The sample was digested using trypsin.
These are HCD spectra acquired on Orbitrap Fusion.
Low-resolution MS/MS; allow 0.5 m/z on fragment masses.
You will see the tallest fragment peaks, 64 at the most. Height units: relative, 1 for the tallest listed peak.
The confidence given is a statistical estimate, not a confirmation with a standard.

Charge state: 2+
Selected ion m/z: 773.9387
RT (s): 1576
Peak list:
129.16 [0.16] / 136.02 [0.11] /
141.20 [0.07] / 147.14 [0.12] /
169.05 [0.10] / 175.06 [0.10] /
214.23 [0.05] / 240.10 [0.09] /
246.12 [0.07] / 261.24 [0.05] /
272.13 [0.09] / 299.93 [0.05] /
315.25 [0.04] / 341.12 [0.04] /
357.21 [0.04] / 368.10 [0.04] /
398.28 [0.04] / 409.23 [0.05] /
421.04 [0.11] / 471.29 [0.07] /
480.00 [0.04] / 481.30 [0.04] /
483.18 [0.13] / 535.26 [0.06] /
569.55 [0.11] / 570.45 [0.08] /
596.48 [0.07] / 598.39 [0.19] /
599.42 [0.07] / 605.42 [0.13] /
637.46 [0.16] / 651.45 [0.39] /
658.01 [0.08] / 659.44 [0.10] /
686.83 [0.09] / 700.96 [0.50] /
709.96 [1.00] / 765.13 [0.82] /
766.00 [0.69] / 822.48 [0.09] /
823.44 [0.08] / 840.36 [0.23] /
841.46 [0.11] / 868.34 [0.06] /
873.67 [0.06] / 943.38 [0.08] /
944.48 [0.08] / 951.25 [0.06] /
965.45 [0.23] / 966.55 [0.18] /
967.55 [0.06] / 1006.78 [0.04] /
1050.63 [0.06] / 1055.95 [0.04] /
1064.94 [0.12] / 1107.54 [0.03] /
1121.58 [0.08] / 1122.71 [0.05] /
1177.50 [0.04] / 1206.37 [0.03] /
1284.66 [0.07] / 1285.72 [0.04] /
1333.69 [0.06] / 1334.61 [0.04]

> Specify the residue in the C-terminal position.
Lysine, i.e. K.

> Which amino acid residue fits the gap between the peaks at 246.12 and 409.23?
The gap amounts to 163.11; the matching residue is tyrosine (Y) at residue mass 163.06.

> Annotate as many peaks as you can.
129.16: y1-H2O | 136.02: immonium Y | 147.14: y1 | 214.23: b2 | 246.12: y2 | 409.23: y3 | 421.04: b7²⁺ | 596.48: b5 | 651.45: b11²⁺ | 700.96: b12²⁺ | 765.13: prec-H2O²⁺ | 822.48: y7 | 840.36: b7 | 841.46: b7 M+1 | 1050.63: b9-NH3 | 1107.54: y9 | 1121.58: b10-NH3 | 1122.71: b10-NH3 M+1 | 1284.66: b11-NH3 | 1285.72: b11-NH3 M+1 | 1333.69: y11 | 1334.61: y11 M+1

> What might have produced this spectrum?
GRILREDVQAYVK [99%]